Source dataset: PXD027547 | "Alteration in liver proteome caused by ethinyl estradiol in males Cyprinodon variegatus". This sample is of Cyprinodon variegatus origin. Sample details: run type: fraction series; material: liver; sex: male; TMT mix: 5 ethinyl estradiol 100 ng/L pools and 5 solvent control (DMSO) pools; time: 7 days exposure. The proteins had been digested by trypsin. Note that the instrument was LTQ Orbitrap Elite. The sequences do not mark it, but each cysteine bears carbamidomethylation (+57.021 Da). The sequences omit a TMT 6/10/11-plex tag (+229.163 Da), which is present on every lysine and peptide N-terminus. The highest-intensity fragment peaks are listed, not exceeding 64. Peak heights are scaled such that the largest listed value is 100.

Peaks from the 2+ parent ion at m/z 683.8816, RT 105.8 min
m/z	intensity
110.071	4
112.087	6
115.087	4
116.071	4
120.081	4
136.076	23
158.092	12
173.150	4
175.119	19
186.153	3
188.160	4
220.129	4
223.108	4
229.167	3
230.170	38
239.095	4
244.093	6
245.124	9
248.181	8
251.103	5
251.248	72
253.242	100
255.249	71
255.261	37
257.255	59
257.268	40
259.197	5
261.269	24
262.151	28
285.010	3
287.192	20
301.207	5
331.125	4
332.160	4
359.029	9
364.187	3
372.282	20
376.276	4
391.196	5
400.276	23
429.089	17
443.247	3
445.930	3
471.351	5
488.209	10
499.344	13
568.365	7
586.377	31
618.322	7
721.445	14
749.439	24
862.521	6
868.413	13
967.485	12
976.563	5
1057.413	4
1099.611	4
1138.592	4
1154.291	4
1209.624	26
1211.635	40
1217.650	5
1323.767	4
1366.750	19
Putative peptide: GIVSYLNESR (confidence 99%)
Modified residues: only the fixed ones | Calculated monoisotopic mass: 1365.7455 Da | Error: +2.3 ppm | Explained intensity: 39% | Bond coverage: 9 of 9 | Observed mass: 1365.749 Da | Order taken from the database: none
What each peak is: 175.12 is y1+; 262.15 is y2+; 391.20 is y3+; 618.32 is y5+; 868.41 is y7+; 967.49 is y8+; 287.19 is b1+; 400.28 is b2+; 499.34 is b3+; 586.38 is b4+; 749.44 is b5+; 862.52 is b6+; 976.56 is b7+; 158.09 is y1-NH3+; 245.12 is y2-NH3+; 488.21 is y4-NH3+; 568.37 is b4-H2O+; 259.20 is a1+; 372.28 is a2+; 471.35 is a3+; 721.45 is a5+; 1366.75 is p+; 331.13 is NES internal; 364.19 is SYL internal; 112.09 is Imm-R-NH3; 136.08 is Imm-Y; 230.17 is tag ion